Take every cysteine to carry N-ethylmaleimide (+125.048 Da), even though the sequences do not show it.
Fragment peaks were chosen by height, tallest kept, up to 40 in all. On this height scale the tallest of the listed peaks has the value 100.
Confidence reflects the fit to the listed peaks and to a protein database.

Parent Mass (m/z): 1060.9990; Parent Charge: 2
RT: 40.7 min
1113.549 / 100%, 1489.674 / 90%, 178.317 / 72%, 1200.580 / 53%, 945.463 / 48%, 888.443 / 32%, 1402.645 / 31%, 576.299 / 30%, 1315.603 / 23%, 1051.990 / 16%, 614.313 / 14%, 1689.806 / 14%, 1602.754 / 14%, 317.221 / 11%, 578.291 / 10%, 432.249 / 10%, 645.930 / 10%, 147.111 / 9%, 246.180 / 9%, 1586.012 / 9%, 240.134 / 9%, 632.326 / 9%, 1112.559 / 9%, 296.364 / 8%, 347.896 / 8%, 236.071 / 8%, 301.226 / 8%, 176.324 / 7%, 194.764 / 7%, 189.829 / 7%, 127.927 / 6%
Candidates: {"GSLSSSISSDSPAGPSQGSN(+0.98)AVK": 0.98}
Error: -1.6 ppm; Matched intensity: 76%; Backbone bonds with an ion: 14 of 22; Species: Rhodotorula toruloides; Observed mass: 2119.983 Da; Stretches of unproven order: G1-S5, S6-I7, P12-A13, P15-Q17
Explained peaks: [(147.11, "y1"), (240.13, "b3-18"), (246.18, "y2"), (317.22, "y3"), (432.25, "y4"), (576.30, "y6"), (614.31, "b7-18"), (632.33, "b7"), (888.44, "y9"), (945.46, "y10"), (1051.99, "p-18^2"), (1113.55, "y12"), (1200.58, "y13"), (1315.60, "y14"), (1402.65, "y15"), (1489.67, "y16"), (1602.75, "b18"), (1689.81, "y18")]

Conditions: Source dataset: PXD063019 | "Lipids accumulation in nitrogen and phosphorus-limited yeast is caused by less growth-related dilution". Species in the dataset: Yarrowia lipolytica and Rhodotorula toruloides. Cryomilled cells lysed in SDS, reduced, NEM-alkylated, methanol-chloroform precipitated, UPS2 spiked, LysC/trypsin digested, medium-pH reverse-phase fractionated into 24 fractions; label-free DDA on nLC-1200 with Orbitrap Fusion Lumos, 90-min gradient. The sample: strain: IFO0880; material: cells; method: label-free data-dependent acquisition, Orbitrap Fusion Lumos. Cleaved with trypsin. Peptide fragmentation: HCD.